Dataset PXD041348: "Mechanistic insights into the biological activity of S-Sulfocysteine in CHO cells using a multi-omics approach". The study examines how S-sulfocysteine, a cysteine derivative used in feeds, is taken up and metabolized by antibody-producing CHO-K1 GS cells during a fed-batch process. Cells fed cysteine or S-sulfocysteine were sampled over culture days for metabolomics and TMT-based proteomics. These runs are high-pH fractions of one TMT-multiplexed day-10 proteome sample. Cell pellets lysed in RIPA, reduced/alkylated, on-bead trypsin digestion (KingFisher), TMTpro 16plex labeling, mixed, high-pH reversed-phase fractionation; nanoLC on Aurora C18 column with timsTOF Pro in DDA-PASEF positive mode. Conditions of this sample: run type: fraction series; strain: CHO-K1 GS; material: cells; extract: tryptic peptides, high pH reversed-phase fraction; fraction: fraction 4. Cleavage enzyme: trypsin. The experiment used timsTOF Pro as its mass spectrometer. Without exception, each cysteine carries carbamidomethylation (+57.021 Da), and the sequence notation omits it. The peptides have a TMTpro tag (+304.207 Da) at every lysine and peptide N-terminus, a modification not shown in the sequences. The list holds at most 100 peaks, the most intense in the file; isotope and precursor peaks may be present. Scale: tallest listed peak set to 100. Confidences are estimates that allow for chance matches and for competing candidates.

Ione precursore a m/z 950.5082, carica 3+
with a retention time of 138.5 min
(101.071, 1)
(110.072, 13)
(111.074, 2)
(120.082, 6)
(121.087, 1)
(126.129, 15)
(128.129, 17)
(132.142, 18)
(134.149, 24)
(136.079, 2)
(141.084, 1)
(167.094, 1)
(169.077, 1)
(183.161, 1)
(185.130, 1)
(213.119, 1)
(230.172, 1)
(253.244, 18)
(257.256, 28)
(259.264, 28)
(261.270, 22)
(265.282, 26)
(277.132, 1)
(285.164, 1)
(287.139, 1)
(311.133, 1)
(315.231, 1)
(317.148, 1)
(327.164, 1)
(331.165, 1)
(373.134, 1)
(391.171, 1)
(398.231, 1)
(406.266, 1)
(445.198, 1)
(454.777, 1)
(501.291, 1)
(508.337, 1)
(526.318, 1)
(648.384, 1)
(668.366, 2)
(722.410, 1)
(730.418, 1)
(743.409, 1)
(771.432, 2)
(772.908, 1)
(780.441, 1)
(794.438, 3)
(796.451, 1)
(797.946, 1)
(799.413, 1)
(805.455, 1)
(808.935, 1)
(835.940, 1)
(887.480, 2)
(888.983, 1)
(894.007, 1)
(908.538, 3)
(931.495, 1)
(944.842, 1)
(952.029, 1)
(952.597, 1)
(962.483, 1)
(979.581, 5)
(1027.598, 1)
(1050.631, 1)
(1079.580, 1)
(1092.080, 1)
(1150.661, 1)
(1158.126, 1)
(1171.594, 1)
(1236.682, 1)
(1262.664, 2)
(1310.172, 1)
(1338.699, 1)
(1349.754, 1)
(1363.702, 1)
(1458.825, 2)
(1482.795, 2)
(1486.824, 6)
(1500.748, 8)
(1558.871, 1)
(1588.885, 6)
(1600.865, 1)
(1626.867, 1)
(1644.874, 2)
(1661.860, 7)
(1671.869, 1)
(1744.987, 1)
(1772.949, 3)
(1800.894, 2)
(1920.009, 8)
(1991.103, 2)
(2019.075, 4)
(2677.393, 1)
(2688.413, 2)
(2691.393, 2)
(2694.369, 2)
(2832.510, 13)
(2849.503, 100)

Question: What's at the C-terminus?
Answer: Lysine, K.

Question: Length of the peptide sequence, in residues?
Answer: A total of 20 residues.

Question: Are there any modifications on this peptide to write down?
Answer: Modifications to report: none.

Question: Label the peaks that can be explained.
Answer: 508.34 y2 +GK, 668.37 y3 +C, 1262.66 y8, 1363.70 y9 +T, 1500.75 y10 +H, 835.94 y12^2 +GI, 1158.13 y18^2, 406.27 b1 +T, 648.38 b3 +EL, 908.54 b5 +FI, 979.58 b6 +A, 1050.63 b7 +A, 1236.68 b9 +EG, 1349.75 b10 +I, 1486.82 b11 +H, 794.44 b12^2 +T, 1644.87 b13 +G, 1772.95 b14 +Q, 1920.01 b15 +F, 2019.08 b16 +V, 1171.59 b18^2 +YC, 962.48 y15-H2O^2, 1626.87 b13-H2O, 1458.83 a11, 944.84 precursor-NH3^3, 2849.50 precursor, 101.07 immonium Q, 110.07 immonium H, 120.08 immonium F, 126.13 reporter ion, 128.13 reporter ion, 132.14 reporter ion, 134.15 reporter ion, 111.07 immonium H iso1, 121.09 immonium F iso1

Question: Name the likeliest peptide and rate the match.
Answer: TELFIAAEGIHTGQFVYCGK
Reliability: near certain, 99%

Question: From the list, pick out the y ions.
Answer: y2, y3, y8, y9, y10, y12 and y18.

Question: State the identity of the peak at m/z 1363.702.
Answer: The ion observed at m/z 1363.702 is y9. It represents the last 9 residues (TGQFVYCGK), charge 1+.

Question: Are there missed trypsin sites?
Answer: No.